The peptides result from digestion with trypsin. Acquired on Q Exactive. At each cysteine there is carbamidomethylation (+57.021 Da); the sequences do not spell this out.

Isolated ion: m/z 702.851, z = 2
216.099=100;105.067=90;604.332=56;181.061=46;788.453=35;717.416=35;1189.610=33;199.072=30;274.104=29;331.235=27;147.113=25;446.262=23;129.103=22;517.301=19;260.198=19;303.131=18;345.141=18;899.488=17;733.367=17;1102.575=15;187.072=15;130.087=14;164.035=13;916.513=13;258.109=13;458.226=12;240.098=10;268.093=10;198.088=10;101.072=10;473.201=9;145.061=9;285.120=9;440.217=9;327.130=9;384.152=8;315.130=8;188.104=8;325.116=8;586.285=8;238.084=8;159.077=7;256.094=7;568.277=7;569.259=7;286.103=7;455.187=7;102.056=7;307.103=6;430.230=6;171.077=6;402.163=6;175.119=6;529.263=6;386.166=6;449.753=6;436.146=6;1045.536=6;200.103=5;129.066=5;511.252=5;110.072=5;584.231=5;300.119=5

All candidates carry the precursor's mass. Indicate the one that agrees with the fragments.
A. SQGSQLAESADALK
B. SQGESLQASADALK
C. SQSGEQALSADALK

Best fit: C
Per candidate, the matched b and y ions number 10 for A, 10 for B and 13 for C.

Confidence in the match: secure, 99%
Peak identities:
Imm-Q	101.072
Imm-E	102.056
y1-H2O	129.103
y1-NH3	130.087
internal SG	145.061
y1	147.113
internal SA	159.077
internal GE	187.072
a2	188.104
b2-H2O	198.088
b2-NH3	199.072
internal QA	200.103
b2	216.099
internal EQ-H2O	240.098
internal SGE-H2O	256.094
internal EQ	258.109
y2	260.198
internal SGE	274.104
b3-H2O	285.120
b3-NH3	286.103
b3	303.131
internal GEQ	315.130
y3	331.235
internal SADA	345.141
internal GEQA	386.166
internal QSGE	402.163
y4	446.262
y9-H2O++	449.753
y5	517.301
y6	604.332
y7	717.416
y8	788.453
y9-NH3	899.488
y9	916.513
y11	1102.575
y12	1189.610